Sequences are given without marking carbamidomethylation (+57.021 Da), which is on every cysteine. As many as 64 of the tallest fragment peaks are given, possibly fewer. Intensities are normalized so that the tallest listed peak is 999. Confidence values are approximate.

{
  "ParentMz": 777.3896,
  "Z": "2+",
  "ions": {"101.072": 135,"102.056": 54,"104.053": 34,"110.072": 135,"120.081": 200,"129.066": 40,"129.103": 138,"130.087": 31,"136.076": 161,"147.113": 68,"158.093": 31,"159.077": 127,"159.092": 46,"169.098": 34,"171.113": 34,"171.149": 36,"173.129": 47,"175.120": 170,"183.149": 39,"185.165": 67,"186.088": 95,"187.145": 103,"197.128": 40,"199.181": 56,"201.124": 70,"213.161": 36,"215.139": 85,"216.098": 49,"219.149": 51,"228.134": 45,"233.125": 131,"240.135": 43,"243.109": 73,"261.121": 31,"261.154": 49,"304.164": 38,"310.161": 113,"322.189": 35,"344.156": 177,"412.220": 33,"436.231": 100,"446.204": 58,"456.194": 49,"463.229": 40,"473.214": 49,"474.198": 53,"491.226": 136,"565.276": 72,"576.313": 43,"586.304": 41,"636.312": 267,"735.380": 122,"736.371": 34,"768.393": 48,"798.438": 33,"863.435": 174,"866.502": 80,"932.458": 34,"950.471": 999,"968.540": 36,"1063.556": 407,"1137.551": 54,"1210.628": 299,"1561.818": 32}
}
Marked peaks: imm Q 101.072, imm E 102.056, imm F 120.081, y1-NH3 158.093, b2 159.077, int(VA) 171.113, int(IS-CO) 173.129, y1 175.120, int(GQ) 186.088, int(IS) 201.124, b3 216.098, int(QV) 228.134, int(GGQ) 243.109, y2 322.189, b4 344.156, y3 436.231, a5 463.229, b5-H2O 473.214, b5-NH3 474.198, b5 491.226, y4 565.276, b6-H2O 586.304, y5 636.312, y6 735.380, parent-H2O++ 768.393, y7 863.435, y8-H2O 932.458, y8 950.471, y9 1063.556, y10 1210.628
ID: TGGQFISQVAENFR (confidence 0.99)
PTMs: none
Precursor error: +0.8 ppm
Intensity explained: 67%
Bonds covered: 12 of 13
Taxon: Trypanosoma brucei
Precursor neutral mass: 1552.765 Da
Order taken from the database: T1-G2

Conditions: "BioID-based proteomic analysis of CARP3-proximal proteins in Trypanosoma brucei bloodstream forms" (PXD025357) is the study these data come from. organism=Trypanosoma brucei. Sample details: material: cells; time: bloodstream form. Digestion: trypsin. The measurements were made on Q Exactive. Fragment peaks have been charge-reduced to 1+ wherever their charge could be determined.